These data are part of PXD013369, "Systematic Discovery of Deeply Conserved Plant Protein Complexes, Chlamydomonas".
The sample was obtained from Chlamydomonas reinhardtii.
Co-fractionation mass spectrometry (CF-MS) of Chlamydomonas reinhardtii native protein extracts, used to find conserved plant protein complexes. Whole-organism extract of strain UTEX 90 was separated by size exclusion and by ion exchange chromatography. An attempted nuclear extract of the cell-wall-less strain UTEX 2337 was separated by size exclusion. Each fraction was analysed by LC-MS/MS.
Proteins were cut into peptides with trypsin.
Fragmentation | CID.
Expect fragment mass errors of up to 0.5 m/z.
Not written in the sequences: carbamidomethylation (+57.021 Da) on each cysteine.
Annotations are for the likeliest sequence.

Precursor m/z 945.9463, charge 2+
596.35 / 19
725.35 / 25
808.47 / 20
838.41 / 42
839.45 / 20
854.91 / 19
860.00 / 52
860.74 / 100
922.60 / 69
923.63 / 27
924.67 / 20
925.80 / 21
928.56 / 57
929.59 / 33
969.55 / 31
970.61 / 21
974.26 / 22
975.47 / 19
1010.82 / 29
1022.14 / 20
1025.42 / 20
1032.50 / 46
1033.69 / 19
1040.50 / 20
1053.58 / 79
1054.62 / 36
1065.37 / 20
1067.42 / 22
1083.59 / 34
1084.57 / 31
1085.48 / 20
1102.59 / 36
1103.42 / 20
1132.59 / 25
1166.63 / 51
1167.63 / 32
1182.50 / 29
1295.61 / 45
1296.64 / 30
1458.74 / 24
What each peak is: 1053.58 [y9]; 922.60 [y8]; 860.00 [y14²⁺]; 1166.63 [y10]; 1295.61 [y11]; 838.41 [b7]; 1054.62 [y9 iso1]; 1167.63 [y10 iso1]; 969.55 [b8]; 1296.64 [y11 iso1]; 923.63 [y8 iso1]; 725.35 [b6]; 1458.74 [y12]; 970.61 [b8 iso1]; 839.45 [b7 iso1]; 596.35 [b5]
Top hit: GDPYYELMDEFLTAVK
Reliability: fairly confident
Runners-up: n/a
Modifications: none
Calculated mass: 1889.8757 Da
Precursor mass error: +1.2 ppm
Bond coverage: 6 of 15
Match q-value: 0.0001
From protein: Uncharacterized protein (CHLRE_06g251400v5, A8HYN3)
Protein positions: 275-290
Residues the ladder does not order: G1-D2, P3-Y4, D9-K16